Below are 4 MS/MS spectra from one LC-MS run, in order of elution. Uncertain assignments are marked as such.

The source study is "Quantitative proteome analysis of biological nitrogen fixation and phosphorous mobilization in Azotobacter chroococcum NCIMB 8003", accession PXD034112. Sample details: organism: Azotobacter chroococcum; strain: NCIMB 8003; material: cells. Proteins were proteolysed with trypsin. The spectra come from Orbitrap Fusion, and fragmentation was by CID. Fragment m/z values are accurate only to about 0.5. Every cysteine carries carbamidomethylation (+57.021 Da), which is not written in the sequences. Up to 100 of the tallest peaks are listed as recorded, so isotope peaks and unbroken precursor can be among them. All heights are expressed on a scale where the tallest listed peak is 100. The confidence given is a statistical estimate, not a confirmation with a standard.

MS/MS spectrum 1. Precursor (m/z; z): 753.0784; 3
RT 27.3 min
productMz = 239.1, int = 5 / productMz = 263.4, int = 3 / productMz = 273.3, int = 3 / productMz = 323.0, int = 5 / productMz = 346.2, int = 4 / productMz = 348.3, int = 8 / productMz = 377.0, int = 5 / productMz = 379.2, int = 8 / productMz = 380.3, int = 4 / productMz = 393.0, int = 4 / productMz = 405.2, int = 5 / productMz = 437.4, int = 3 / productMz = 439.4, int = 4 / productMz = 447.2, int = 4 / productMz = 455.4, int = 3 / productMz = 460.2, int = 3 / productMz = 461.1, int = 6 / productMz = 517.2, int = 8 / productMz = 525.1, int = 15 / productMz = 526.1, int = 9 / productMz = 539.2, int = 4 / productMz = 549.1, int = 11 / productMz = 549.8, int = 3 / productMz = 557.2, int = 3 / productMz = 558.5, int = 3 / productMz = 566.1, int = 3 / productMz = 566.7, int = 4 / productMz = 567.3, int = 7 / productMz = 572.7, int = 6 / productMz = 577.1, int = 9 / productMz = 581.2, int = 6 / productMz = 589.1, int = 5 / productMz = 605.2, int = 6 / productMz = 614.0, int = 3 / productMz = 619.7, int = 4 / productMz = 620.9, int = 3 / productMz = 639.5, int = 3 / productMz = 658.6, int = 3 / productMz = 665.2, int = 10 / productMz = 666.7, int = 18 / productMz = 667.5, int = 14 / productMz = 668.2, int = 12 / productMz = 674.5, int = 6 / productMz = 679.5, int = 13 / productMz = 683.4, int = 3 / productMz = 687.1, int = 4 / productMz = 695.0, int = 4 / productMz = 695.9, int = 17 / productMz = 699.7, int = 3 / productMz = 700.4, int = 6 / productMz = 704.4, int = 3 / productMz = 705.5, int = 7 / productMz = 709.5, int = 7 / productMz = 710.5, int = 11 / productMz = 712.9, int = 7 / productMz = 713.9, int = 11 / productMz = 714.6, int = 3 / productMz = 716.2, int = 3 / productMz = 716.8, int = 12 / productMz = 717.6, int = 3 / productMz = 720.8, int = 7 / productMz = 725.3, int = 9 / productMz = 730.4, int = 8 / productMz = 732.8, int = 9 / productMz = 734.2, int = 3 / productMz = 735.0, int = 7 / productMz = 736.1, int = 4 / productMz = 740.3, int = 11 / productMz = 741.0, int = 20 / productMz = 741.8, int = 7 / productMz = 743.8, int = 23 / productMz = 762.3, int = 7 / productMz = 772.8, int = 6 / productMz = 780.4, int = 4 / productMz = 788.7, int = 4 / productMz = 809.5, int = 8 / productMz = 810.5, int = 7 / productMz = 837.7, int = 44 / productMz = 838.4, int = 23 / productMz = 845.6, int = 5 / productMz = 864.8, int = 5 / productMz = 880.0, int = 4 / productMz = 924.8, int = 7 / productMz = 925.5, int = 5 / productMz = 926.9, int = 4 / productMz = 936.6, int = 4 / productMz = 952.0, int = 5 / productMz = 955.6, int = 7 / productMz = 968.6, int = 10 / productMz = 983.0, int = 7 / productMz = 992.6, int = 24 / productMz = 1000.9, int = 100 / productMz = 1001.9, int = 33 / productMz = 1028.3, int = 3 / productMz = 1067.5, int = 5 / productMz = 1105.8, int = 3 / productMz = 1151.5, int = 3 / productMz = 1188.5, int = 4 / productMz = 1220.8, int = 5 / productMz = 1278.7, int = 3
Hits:
1. QKPTQPPIKNEADNGLHNVR picked at isotope +1 (very high)
Share of listed intensity explained: 26%
Residues the ladder does not order: Q1-K2, I8-A12, G15-L16, H17-R20
Marked peaks: y18++ 1000.9, y15++ 837.7, b12++ 666.7, y4 525.1, y13++ 740.3, y6++ 348.3, y7 809.5, y17++ 952.0, b4 455.4

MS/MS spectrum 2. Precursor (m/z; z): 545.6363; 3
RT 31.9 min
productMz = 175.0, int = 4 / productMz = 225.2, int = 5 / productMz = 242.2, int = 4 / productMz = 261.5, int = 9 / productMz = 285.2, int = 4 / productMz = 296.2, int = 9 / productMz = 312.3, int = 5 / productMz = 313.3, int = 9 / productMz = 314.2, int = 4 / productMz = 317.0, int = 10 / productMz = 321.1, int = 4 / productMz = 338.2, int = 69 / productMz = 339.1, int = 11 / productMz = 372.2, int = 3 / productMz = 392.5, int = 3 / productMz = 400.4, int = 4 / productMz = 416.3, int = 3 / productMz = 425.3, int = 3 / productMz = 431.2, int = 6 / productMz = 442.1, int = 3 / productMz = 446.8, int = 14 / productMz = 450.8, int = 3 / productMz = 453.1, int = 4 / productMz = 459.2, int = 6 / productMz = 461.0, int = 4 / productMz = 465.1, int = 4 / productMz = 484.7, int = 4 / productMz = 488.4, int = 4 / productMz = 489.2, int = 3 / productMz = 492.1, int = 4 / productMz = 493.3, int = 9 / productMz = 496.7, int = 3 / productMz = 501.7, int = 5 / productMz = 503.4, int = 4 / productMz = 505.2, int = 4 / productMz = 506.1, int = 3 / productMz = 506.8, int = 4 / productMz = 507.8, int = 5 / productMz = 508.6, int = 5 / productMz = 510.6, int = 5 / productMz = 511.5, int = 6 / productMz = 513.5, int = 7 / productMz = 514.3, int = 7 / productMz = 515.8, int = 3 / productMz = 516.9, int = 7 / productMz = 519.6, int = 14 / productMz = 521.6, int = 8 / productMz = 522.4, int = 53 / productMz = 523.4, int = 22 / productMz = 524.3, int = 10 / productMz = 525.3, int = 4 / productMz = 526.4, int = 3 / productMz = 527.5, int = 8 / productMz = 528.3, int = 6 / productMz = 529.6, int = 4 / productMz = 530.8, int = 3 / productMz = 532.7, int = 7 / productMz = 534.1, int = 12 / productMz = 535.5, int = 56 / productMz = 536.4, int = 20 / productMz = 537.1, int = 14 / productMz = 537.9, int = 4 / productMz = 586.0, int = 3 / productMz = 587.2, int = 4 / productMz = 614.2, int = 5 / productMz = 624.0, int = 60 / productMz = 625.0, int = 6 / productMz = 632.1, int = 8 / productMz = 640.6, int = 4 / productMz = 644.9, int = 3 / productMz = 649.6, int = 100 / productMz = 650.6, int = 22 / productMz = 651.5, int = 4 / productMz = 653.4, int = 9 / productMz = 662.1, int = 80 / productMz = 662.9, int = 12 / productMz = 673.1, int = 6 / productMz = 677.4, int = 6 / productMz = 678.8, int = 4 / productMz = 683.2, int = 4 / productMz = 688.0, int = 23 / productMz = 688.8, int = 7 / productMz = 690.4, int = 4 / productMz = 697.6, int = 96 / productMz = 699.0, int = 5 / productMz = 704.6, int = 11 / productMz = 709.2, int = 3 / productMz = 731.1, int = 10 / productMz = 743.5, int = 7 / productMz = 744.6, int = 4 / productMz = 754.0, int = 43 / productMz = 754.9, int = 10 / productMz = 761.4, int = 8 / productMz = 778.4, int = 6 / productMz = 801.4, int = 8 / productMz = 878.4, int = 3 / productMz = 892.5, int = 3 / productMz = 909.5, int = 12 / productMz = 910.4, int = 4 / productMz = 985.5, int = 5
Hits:
1. KIAPGFEGGQQPLHR (very high)
Share of listed intensity explained: 33%
Cleavage: one end was not made by the enzyme
Residues the ladder does not order: P4-E7, G8-Q10
Marked peaks: y13++ 697.6, y12++ 662.1, y4 522.4, y14++ 754.0, y4 13C 523.4, y8++ 446.8, b14++ 731.1, b3 313.3, b3-NH3 296.2, b10++ 493.3, b7 743.5, y2 312.3, b10 985.5, b2 242.2, b7 13C 744.6, y8 892.5, y3 425.3

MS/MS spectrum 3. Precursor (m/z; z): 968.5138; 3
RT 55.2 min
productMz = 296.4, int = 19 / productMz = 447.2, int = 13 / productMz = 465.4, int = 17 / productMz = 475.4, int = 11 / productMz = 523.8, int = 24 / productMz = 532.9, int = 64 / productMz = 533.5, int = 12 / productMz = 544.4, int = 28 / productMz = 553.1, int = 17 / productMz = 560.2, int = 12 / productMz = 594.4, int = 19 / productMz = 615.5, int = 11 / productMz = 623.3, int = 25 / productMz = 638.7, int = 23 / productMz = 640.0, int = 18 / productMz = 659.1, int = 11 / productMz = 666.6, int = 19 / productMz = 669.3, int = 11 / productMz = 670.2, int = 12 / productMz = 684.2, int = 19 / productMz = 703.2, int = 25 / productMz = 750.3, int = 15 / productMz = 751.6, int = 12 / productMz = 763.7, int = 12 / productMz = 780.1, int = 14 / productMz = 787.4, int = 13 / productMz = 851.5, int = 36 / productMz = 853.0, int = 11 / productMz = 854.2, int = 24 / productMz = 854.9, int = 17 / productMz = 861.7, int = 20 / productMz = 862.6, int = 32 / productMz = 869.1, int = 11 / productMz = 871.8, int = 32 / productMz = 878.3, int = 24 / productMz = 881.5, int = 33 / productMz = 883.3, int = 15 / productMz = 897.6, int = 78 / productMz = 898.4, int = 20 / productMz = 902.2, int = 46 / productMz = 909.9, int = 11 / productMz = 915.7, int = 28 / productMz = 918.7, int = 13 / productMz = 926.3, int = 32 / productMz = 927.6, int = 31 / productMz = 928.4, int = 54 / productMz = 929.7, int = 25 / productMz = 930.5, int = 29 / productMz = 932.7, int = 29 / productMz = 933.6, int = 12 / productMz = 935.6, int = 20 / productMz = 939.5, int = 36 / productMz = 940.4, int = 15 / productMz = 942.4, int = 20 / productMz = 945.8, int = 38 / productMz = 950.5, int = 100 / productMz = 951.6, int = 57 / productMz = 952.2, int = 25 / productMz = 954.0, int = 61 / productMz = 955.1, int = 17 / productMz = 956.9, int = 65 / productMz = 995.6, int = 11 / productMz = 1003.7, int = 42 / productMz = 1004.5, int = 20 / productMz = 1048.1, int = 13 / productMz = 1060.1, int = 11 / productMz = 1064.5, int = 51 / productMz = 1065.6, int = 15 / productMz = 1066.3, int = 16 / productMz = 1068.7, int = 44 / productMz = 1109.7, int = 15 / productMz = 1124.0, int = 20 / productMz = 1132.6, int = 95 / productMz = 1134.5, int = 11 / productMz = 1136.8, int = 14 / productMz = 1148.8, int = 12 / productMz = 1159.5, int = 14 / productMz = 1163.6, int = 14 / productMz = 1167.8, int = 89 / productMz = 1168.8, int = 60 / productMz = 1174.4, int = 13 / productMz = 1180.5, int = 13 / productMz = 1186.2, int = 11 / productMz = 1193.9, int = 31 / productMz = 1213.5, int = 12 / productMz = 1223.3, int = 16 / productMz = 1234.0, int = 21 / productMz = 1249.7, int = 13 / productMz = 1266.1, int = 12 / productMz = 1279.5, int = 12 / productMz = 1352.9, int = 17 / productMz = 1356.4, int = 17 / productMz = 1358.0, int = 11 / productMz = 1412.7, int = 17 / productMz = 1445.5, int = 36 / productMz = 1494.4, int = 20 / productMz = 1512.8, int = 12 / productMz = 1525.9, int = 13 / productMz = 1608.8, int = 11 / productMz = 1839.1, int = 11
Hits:
1. QALQQAQEVLAGQFNPDHPQSAALGKR picked at isotope +1 (very low)
2. QALQQAQEVLAGQFN[+0.9840]PDHPQSAALGKR (very low)
3. QALQQAQ[+0.9840]EVLAGQFNPDHPQSAALGKR (very low)
Marked peaks, taking the likeliest candidate: y22++ 1167.8, y17++ 897.6, y10++ 532.9, y18++ 954.0, y10 1064.5, y25+++ 902.2, y19++ 1003.7, b16++ 862.6, y9 927.6, y5 544.4, b6-NH3 623.3, b10 1109.7, y10 13C 1065.6, b22++ or b11 1180.5, b14 1512.8, b15-H2O 1608.8, y6 615.5, b17 1839.1

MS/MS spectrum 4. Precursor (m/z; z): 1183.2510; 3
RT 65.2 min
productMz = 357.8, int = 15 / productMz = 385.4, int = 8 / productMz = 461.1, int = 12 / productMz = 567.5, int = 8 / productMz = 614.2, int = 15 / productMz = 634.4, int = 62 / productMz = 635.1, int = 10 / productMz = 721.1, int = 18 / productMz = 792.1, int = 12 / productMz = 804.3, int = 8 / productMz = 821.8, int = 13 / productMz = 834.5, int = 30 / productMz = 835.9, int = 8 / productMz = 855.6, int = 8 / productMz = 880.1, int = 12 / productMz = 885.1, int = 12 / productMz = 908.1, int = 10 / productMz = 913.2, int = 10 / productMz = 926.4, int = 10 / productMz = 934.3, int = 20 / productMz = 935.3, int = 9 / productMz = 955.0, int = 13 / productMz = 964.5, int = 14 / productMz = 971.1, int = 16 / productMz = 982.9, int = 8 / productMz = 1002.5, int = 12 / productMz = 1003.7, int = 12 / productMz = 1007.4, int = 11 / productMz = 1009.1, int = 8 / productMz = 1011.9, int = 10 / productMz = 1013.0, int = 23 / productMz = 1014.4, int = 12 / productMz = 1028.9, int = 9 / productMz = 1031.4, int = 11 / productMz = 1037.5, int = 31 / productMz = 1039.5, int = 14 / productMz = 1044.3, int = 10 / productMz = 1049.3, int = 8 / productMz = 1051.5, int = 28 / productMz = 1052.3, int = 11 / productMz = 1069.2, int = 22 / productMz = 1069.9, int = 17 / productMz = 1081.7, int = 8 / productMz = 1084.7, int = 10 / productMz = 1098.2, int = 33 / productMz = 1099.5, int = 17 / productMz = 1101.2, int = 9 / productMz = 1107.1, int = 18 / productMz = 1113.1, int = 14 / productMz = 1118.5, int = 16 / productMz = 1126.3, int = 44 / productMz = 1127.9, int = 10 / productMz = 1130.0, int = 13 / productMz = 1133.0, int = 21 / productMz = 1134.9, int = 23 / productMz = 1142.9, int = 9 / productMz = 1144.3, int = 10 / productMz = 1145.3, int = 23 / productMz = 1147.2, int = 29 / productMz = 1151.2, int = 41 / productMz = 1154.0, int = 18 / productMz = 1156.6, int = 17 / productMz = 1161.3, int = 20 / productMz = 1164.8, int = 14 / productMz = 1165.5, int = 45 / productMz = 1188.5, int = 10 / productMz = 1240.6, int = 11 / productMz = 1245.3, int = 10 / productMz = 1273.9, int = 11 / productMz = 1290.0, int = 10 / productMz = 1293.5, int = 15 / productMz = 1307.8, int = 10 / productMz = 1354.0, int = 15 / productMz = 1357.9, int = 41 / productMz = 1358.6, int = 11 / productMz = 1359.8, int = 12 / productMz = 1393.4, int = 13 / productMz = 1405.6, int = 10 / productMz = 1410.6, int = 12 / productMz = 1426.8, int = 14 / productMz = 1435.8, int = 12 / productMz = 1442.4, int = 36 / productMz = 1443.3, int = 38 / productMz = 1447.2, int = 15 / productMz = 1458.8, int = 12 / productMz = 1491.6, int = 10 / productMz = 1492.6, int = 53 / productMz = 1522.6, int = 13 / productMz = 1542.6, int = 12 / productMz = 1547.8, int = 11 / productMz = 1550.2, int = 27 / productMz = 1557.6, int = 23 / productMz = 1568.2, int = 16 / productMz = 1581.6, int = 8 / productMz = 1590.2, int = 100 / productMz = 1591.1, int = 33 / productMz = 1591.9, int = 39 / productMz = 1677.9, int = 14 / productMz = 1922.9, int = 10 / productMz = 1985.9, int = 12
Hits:
1. SSGHPVVGLITEWQDATGATETRTESSDLGGTMR picked at isotope +1 (moderate)
2. SSGHPVVGLITEWQ[+0.9840]DATGATETRTESSDLGGTMR (very low)
Marked peaks, taking the likeliest candidate: y30++ 1590.2, y6 634.4, y27++ 1442.4, b9 834.5, b21++ 1069.2, y19++ 971.1, y14-NH3 1522.6, y17++ 885.1, b30++ 1542.6, y13 1410.6, b14 or y28++ 1491.6, y20++ or b30+++ 1028.9